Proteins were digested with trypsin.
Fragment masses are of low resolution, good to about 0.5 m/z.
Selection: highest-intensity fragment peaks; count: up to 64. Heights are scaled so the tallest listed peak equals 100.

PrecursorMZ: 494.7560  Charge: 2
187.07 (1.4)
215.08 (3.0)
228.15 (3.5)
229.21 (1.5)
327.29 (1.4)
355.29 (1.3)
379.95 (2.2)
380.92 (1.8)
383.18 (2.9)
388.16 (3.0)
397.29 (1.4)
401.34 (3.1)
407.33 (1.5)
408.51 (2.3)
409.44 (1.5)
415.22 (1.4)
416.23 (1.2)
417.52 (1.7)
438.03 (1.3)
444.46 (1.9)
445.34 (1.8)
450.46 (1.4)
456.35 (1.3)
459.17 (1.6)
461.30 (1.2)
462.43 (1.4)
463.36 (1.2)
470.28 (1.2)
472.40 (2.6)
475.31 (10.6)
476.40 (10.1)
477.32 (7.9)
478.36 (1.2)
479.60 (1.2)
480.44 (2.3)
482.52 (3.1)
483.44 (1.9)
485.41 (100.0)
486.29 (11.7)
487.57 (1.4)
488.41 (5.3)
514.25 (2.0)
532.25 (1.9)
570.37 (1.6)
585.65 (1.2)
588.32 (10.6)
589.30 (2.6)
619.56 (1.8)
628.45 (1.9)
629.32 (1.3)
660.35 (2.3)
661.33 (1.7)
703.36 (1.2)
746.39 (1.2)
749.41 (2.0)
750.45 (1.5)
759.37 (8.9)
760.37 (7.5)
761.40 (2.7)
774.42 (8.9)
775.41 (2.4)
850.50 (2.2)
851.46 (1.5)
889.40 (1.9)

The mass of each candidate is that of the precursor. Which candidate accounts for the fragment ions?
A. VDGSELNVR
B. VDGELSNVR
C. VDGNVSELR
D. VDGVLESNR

B

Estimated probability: 99%
Identified fragments: 215.08 = b2; 383.18 = b4-H2O; 388.16 = y3; 475.31 = y4; 485.41 = precursor-H2O^2; 588.32 = y5; 589.30 = y5 M+1; 774.42 = y7; 775.41 = y7 M+1